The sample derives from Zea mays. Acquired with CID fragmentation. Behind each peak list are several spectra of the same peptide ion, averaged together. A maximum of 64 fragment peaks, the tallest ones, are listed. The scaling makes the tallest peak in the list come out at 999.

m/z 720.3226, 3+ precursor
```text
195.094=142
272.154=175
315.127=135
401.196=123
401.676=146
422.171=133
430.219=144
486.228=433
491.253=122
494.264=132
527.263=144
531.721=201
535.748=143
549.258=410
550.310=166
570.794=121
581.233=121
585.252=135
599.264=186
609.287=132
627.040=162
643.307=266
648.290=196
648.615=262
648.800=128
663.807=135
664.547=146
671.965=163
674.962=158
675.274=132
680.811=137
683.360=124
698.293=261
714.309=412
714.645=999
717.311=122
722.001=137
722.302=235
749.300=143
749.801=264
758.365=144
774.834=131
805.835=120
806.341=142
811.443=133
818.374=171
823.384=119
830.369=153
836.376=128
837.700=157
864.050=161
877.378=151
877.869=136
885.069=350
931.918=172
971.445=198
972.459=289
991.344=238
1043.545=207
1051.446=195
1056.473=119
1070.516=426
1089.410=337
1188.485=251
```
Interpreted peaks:
195.094 y3-H2O²⁺
486.228 y9²⁺
535.748 y10²⁺
549.258 y5
599.264 y16³⁺
648.290 y17³⁺
648.615 y17³⁺ iso1
714.309 precursor-H2O³⁺
714.645 precursor-NH3³⁺
749.300 b13²⁺
805.835 b14²⁺
806.341 b14²⁺ iso1
818.374 y15²⁺
971.445 y9
1070.516 y10
1089.410 b9
1188.485 b10
ID: ESFC(+57.02)HVDDVVN(+0.98)GHIAAMEK
Estimated confidence: 0.90
PTMs: carbamidomethylation on C4 and deamidation on N11 | Theoretical neutral mass: 2157.9459 Da | Explained intensity: 39% | Backbone bonds with an ion: 7 of 18 | Order taken from the database: E1-S2, H5-V9, N11-H13, A15-K19